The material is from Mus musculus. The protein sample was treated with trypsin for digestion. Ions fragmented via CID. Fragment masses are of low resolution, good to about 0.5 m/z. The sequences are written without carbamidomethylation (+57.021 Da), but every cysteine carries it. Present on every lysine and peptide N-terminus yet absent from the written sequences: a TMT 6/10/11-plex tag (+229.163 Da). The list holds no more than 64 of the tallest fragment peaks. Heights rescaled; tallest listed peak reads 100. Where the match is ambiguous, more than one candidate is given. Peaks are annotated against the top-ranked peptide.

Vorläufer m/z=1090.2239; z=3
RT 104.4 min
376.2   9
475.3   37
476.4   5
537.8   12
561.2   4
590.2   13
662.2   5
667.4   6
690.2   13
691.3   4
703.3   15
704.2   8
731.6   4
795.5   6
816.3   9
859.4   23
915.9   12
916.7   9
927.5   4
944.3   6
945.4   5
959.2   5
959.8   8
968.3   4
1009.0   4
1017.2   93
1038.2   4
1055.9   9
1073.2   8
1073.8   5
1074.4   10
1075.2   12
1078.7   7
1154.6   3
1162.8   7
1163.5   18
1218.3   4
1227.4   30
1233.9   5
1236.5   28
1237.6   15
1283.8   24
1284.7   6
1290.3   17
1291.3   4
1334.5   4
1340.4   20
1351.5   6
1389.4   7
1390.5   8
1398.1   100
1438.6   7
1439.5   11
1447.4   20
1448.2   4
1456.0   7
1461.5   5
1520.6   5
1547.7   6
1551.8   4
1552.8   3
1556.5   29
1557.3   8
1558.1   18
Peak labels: 1398.1 -> b21²⁺ | 1017.2 -> b15²⁺ | 475.3 -> y2 | 1227.4 -> b18²⁺ | 1236.5 -> y8 | 1283.8 -> b19²⁺ | 859.4 -> b12²⁺ | 1447.4 -> b22²⁺ | 1340.4 -> b20²⁺ | 1163.5 -> b17²⁺ | 1290.3 -> y19²⁺ | 703.3 -> y4 | 1237.6 -> y8 M+1 | 590.2 -> y3 | 690.2 -> b4 | 537.8 -> b7²⁺ | 915.9 -> b13²⁺ | 1074.4 -> b7 | 816.3 -> y5 | 376.2 -> y1 | 704.2 -> y4 M+1 | 1438.6 -> y10 | 1456.0 -> y22²⁺ | 944.3 -> y6 | 1351.5 -> y9 | 795.5 -> b11²⁺ | 1461.5 -> b10 | 476.4 -> y2 M+1 | 561.2 -> b3 | 1551.8 -> y11 | 691.3 -> b4 M+1 | 1334.5 -> y9-NH3 | 1552.8 -> y11 M+1
First choice: EMAEIRDQMQQQLSDYEQLLDVK
Match confidence: 0.99
Formula: C134[13C]8H232N34[15N]2O47S2; Precursor mass error: -0.7 ppm; Explained intensity: 72%; Backbone bonds with an ion: 16 of 22